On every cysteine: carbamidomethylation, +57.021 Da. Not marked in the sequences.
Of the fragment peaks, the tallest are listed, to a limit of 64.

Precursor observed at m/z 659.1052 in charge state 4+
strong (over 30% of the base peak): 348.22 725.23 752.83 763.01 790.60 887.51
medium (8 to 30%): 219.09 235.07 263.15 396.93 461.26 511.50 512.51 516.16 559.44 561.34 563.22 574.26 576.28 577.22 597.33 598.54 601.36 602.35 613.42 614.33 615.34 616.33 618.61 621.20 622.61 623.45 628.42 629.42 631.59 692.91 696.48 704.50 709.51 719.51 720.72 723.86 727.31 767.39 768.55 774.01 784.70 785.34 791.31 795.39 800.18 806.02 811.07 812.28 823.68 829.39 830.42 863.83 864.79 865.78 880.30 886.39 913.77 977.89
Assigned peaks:
- y5+, 559.44
- y6+, 696.48
- y12++, 704.50
- y20+++, 725.23
- y21+++, 763.01
- b2+, 219.09
- b3+, 348.22
- b4+, 461.26
- b6+, 615.34
- b8+, 785.34
- b6-H2O+, 597.33
- b8-H2O+, 767.39
Candidates, best first:
1. M[Oxidation]AELPGAVEALQKVQEQVHTLLGR	almost certain, 99%
PTMs: oxidation on M1 | Elemental formula: C114H193N33O36S | Calculated monoisotopic mass: 2632.4007 Da | Precursor error: -3.4 ppm | Explained intensity: 27% | Bonds covered: 8 of 23 | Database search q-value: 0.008 | Measured neutral mass: 2632.392 Da

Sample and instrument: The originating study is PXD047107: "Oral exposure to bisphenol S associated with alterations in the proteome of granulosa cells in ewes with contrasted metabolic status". Sample species: Ovis aries. Conditions of this sample: strain: Ile-de-France; material: granulosa cells from preovulatory follicles; fraction: gel band 1. Proteins were subjected to digestion with trypsin. Data were collected on LTQ Orbitrap Velos. Fragment m/z values are accurate only to about 0.5.